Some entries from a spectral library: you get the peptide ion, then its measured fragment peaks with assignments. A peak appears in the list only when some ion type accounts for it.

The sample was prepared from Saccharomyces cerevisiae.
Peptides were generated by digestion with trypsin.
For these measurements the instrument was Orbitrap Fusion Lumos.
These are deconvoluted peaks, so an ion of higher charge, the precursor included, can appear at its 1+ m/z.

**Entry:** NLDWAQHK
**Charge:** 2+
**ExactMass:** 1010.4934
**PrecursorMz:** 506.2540
M/Z | intensity | assignment
--- | --- | ---
200.14 | 85 | a_2
228.13 | 28 | b_2
266.16 | 17 | y_2-H2O
284.17 | 27 | y_2
343.16 | 12 | b_3
483.27 | 23 | y_4
669.35 | 40 | y_5
766.37 | 8 | y_6-H2O
784.37 | 100 | y_6
897.46 | 14 | y_7
How sure: near certain, 99%